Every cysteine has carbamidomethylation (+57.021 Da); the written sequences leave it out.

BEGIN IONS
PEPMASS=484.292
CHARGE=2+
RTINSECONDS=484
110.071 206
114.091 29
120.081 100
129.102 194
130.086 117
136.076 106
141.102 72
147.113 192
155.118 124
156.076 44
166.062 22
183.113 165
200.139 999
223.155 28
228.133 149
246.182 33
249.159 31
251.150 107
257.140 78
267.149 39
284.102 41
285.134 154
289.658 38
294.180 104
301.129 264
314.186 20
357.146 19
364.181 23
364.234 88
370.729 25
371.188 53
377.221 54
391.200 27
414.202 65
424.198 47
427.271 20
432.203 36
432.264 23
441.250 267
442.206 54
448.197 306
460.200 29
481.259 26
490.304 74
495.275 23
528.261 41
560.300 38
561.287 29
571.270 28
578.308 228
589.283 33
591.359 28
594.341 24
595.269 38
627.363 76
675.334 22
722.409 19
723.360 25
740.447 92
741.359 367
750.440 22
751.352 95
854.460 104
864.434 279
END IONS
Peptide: NILHIMVK (0.99)
Chemical formula: C44H78N12O10S; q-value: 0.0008; Observed mass: 966.569 Da; Residues the ladder does not order: none
Peak assignments: 147.11: y1+, 246.18: y2+, 377.22: y3+, 490.30: y4+, 627.36: y5+, 314.19: y5++, 740.45: y6+, 370.73: y6++, 427.27: y7++, 228.13: b2+, 591.36: b5+, 722.41: b6+, 129.10: y1-H2O+, 130.09: y1-NH3+, 200.14: a2+, 364.23: internal-ILH, 481.26: internal-HIMV, 495.28: internal-LHIM, 110.07: immonium H

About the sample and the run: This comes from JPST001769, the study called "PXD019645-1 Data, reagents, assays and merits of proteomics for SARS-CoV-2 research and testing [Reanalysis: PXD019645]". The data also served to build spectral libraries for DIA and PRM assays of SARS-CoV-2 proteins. Enzyme used for proteolysis: trypsin. Instrument = Orbitrap Fusion Lumos.